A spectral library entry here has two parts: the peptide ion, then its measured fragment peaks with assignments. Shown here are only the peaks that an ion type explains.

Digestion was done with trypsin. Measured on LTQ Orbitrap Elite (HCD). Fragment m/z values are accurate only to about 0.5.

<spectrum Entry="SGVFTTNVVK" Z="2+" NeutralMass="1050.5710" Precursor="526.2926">
<mz_values>120.1 145.1 147.1 244.2 246.1 363.3 396.0 459.4 517.3 560.4 661.4 662.4 808.5 809.5</mz_values>
<intensity_values>25 44 24 37 9 12 8 8 18 23 66 24 100 52</intensity_values>
<annotation>"F immonium" "b2+" "y1+" "b3+" "y2+" "a4+" "y7-H2O++" "y4+" "precursor-H2O++" "y5+" "y6+" "y6+ 13C" "y7+" "y7+ 13C"</annotation>
</spectrum>
Probability correct: 99%

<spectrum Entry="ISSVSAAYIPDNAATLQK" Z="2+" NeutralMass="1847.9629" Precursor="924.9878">
<mz_values>201.2 270.2 288.2 359.2 369.2 388.3 489.3 560.3 598.3 616.4 631.3 761.4 779.6 939.5 940.6 957.5 958.5 1070.6 1071.7 1233.8 1234.7 1304.8 1305.8 1375.8 1376.8 1462.9 1463.8</mz_values>
<intensity_values>7 19 5 5 9 5 16 10 11 7 6 9 6 6 8 100 51 31 11 32 22 18 13 12 8 12 13</intensity_values>
<annotation>"b2+" "b3-H2O+" "b3+" "a4+" "b4-H2O+" "y3+" "y4+" "y5+" "b7-H2O+" "b7+" "y6+" "b8-H2O+" "b8+" "y9-H2O+" "y9-NH3+" "y9+" "y9+ 13C" "y10+" "y10+ 13C" "y11+" "y11+ 13C" "y12+" "y12+ 13C" "y13+" "y13+ 13C" "y14+" "y14+ 13C"</annotation>
</spectrum>
Probability correct: 99%

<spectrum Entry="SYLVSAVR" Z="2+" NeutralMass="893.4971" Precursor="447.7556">
<mz_values>136.1 175.2 223.1 251.1 364.2 365.2 415.2 432.3 433.3 531.4 532.4 644.4 645.5</mz_values>
<intensity_values>9 8 100 35 10 4 4 41 7 53 13 69 21</intensity_values>
<annotation>"Y immonium" "y1+" "a2+" "b2+" "b3+" "b3+ 13C" "y4-NH3+" "y4+" "y4+ 13C" "y5+" "y5+ 13C" "y6+" "y6+ 13C"</annotation>
</spectrum>
Probability correct: 99%

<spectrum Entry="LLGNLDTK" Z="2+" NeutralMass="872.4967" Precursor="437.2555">
<mz_values>129.1 147.1 199.2 227.2 248.2 363.2 398.2 476.4 590.2 630.3 647.4 648.4 760.5 761.6</mz_values>
<intensity_values>46 22 92 28 34 22 10 9 9 10 100 56 44 17</intensity_values>
<annotation>"y1-H2O+" "y1+" "a2+" "b2+" "y2+" "y3+" "b4+" "y4+" "y5+" "y6-NH3+" "y6+" "y6+ 13C" "y7+" "y7+ 13C"</annotation>
</spectrum>
Probability correct: 99%

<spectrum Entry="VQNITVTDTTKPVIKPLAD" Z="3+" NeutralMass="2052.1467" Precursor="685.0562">
<mz_values>200.1 211.2 228.1 325.2 342.2 415.2 416.2 438.2 455.2 543.4 646.3 649.6 700.1 749.8 791.1 800.3 852.6 853.6 856.8 913.8 977.7 980.7 1398.8</mz_values>
<intensity_values>19 27 55 5 27 36 12 5 9 10 26 5 17 24 6 92 22 14 30 100 4 5 6</intensity_values>
<annotation>"a2+" "b2-NH3+" "b2+" "b3-NH3+" "b3+" "y4+" "y4+ 13C" "b4-NH3+" "b4+" "y5+" "y18-H2O+++ or y18-NH3+++" "y12++" "y13++" "y14++" "y15-H2O++" "y15++" "y8+" "y8+ 13C" "y16++" "y17++" "y18++" "y9+" "y13+"</annotation>
</spectrum>
Probability correct: 99%